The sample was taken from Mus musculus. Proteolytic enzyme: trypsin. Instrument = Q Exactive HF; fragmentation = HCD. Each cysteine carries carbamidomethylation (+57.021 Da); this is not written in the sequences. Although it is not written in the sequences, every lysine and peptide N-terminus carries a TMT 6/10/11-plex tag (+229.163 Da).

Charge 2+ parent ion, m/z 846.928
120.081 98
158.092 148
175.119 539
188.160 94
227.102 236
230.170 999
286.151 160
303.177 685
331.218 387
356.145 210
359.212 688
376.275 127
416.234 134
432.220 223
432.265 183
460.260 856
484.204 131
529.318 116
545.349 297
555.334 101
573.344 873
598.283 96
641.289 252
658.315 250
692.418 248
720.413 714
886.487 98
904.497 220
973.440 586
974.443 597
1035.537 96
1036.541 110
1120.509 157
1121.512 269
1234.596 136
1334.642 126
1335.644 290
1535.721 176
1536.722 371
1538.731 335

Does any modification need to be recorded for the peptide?
No, none to report.

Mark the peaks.
ion	m/z
y1 +R	175.119
y2 +Q	303.177
y3 +E	432.220
y5 +PE	658.315
y8 +PSM	973.440
y9 +F	1120.509
y11 +TL	1334.642
b1 +E	359.212
b2 +T	460.260
b3 +L	573.344
b4 +F	720.413
b6 +PS	904.497
b7 +M	1035.537
y1-NH3	158.092
y2-NH3	286.151
y5-NH3	641.289
b3-H2O	555.334
b6-H2O	886.487
a1	331.218
a2	432.265
a3	545.349
a4	692.418
int PE	227.102
int PEE	356.145
int PEEQ	484.204
immonium F	120.081
whole tag	230.170
y8 isotope	974.443
b7 isotope	1036.541

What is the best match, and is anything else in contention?
- ETLFPSMPEEQR - near certain

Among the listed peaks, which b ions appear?
b1, b2, b3, b4, b6 and b7.

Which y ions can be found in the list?
y1, y2, y3, y5, y8, y9 and y11.